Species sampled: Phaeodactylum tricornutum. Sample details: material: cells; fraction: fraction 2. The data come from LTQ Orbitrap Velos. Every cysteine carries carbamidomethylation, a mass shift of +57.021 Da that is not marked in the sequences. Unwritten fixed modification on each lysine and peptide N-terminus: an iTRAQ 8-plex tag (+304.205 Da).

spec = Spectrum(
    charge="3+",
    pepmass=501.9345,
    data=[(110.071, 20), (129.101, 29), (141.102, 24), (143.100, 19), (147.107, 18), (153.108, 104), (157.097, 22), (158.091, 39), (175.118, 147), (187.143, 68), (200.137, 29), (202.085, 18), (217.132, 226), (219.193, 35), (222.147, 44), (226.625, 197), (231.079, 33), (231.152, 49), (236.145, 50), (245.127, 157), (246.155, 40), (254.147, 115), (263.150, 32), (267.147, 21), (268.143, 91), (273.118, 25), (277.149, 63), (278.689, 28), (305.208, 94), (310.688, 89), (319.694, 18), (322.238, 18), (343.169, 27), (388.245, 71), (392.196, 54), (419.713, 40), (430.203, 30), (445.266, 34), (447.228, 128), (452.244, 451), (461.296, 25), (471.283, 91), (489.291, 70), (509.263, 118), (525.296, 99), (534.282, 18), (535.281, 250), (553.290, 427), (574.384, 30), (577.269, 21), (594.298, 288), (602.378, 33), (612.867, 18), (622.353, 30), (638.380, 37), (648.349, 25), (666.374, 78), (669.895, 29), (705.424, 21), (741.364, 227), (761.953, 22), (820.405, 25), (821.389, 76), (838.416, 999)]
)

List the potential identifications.
M(ox)TLPFFSNAR (firm, 99%)

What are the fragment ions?
ion	m/z
y1-17	158.091
y1	175.118
int(SN)	202.085
int(PF-28)	217.132
int(PF)	245.127
y2	246.155
int(SNA)	273.118
tag ion	305.208
y3-17	343.169
int(PFF)	392.196
y7^2	419.713
y4-17	430.203
y4	447.228
b1	452.244
b2-64	489.291
a2	525.296
b2-18	535.281
b2	553.290
y5-17	577.269
y5	594.298
b3-64	602.378
a3	638.380
b3	666.374
y6	741.364
y7-18	820.405
y7-17	821.389
y7	838.416